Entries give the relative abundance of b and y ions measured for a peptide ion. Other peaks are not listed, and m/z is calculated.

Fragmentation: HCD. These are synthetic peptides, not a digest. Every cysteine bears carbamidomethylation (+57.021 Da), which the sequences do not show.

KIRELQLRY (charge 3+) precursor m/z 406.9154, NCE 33
182.081 = 2.00 [y1]
320.711 = 1.00 [b5++]
338.182 = 3.00 [y2]
451.266 = 13.00 [y3]
489.280 = 18.01 [y7++]
545.822 = 100.00 [y8++]
579.325 = 9.00 [y4]
692.409 = 3.00 [y5]
821.452 = 4.00 [y6]

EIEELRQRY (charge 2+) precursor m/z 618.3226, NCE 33
182.081 = 5.00 [y1]
243.134 = 24.00 [b2]
338.182 = 8.00 [y2]
368.217 = 48.00 [y5++]
372.177 = 9.00 [b3]
432.738 = 35.01 [y6++]
466.241 = 21.00 [y3]
497.259 = 8.00 [y7++]
501.219 = 6.00 [b4]
527.786 = 100.00 [b8++]
553.801 = 54.98 [y8++]
622.342 = 2.00 [y4]
735.426 = 1.00 [y5]
770.404 = 13.00 [b6]
864.469 = 2.00 [y6]
898.463 = 4.00 [b7]
993.511 = 4.00 [y7]

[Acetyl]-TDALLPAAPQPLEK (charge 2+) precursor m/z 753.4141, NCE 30
147.113 = 4.00 [y1]
259.092 = 3.00 [b2]
276.155 = 2.00 [y2]
330.130 = 100.00 [b3]
443.214 = 64.01 [b4]
475.769 = 8.00 [y9++]
486.292 = 15.00 [y4]
532.311 = 2.00 [y10++]
556.298 = 7.00 [b5]
711.404 = 21.00 [y6]
782.441 = 8.00 [y7]
853.478 = 3.00 [y8]
950.531 = 93.02 [y9]
1063.615 = 12.00 [y10]
1176.699 = 2.00 [y11]

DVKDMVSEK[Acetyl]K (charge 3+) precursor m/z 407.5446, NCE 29
147.113 = 10.00 [y1]
159.113 = 1.00 [y2++]
215.103 = 7.00 [b2]
267.150 = 7.00 [y4++]
317.218 = 54.98 [y2]
343.198 = 7.00 [b3]
446.261 = 10.00 [y3]
458.225 = 37.01 [b4]
503.766 = 5.00 [y8++]
533.293 = 100.00 [y4]
589.265 = 49.00 [b5]
632.361 = 8.00 [y5]
688.333 = 3.00 [b6]
763.402 = 1.00 [y6]
878.429 = 2.00 [y7]

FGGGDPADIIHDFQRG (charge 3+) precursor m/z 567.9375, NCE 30
205.097 = 31.01 [b2]
232.140 = 2.00 [y2]
262.119 = 6.00 [b3]
380.180 = 9.00 [y6++]
434.167 = 9.00 [b5]
436.722 = 4.00 [y7++]
493.264 = 5.00 [y8++]
507.267 = 16.00 [y4]
550.778 = 8.00 [y9++]
586.296 = 9.00 [y10++]
622.294 = 18.99 [y5]
634.823 = 100.00 [y11++]
692.336 = 5.00 [y12++]
720.847 = 9.00 [y13++]
749.358 = 30.00 [y14++]
759.353 = 39.99 [y6]
777.868 = 56.01 [y15++]
872.437 = 27.00 [y7]
985.521 = 8.00 [y8]
1100.548 = 8.00 [y9]
1268.638 = 3.00 [y11]

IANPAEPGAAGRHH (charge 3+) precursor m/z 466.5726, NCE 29
156.077 = 22.00 [y1]
185.128 = 43.99 [b2]
289.151 = 2.00 [y5++]
293.136 = 2.00 [y2]
299.171 = 17.00 [b3]
324.670 = 1.00 [y6++]
353.181 = 5.00 [y7++]
396.224 = 1.00 [b4]
401.707 = 68.99 [y8++]
466.228 = 14.00 [y9++]
467.261 = 1.00 [b5]
501.747 = 13.00 [y10++]
506.258 = 9.00 [y4]
550.273 = 100.00 [y11++]
577.295 = 11.00 [y5]
607.295 = 24.00 [y12++]
642.813 = 17.00 [y13++]
705.354 = 8.00 [y7]
802.407 = 89.01 [y8]
931.449 = 10.00 [y9]
1002.486 = 5.00 [y10]
1099.539 = 1.00 [y11]

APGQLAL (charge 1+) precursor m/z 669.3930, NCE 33
169.097 = 19.78 [b2]
203.139 = 5.49 [y2]
226.119 = 8.79 [b3]
316.223 = 3.30 [y3]
354.177 = 100.00 [b4]
467.261 = 80.22 [b5]
538.298 = 31.86 [b6]
598.356 = 26.37 [y6]

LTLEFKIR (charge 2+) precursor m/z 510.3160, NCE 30
175.119 = 9.00 [y1]
215.139 = 39.99 [b2]
282.187 = 3.00 [y4++]
288.203 = 9.00 [y2]
346.708 = 6.00 [y5++]
403.250 = 60.01 [y6++]
416.298 = 14.00 [y3]
453.774 = 60.01 [y7++]
457.266 = 4.00 [b4]
563.366 = 54.00 [y4]
692.409 = 66.02 [y5]
805.493 = 100.00 [y6]
845.513 = 2.00 [b7]
906.541 = 33.01 [y7]